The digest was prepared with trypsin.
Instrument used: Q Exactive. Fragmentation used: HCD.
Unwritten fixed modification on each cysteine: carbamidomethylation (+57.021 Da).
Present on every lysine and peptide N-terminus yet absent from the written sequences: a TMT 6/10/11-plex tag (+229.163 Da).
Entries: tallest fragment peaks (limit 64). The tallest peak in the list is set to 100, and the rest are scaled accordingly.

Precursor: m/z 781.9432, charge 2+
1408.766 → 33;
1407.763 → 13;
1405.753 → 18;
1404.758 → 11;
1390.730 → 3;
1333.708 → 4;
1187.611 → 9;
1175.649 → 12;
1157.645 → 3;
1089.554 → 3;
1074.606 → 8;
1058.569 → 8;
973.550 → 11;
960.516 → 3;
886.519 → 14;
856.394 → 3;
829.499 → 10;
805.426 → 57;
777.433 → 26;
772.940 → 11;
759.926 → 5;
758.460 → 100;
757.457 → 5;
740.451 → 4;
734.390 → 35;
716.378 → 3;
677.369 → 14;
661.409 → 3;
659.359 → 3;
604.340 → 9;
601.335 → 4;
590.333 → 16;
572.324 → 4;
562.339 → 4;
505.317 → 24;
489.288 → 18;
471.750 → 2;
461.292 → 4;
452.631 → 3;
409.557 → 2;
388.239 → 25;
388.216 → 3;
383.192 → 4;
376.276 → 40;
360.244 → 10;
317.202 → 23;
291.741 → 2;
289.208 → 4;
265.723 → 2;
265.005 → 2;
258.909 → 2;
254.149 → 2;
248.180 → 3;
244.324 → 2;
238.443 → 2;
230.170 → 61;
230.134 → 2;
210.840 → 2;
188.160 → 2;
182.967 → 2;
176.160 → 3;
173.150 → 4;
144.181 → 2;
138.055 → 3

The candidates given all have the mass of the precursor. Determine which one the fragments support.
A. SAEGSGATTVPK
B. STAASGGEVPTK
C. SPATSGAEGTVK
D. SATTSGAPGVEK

Candidate D. Matched fragment ions of the b and y series: 5 for A, 5 for B, 3 for C and 18 for D.

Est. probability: 0.99
Fragment assignments: y1 = 376.276, y2 = 505.317, y4 = 661.409, y5 = 758.460, y6 = 829.499, y7 = 886.519, y8 = 973.550, y9 = 1074.606, y10 = 1175.649, b1 = 317.202, b2 = 388.239, b3 = 489.288, b4 = 590.333, b5 = 677.369, b6 = 734.390, b7 = 805.426, b10 = 1058.569, b11 = 1187.611, y5-H2O = 740.451, y10-H2O = 1157.645, b4-H2O = 572.324, b5-H2O = 659.359, b6-H2O = 716.378, a1 = 289.208, a2 = 360.244, a3 = 461.292, a4 = 562.339, a7 = 777.433, precursor-H2O^2 = 772.940, internal-PGV = 254.149, internal-PGVE = 383.192, tag ion = 230.170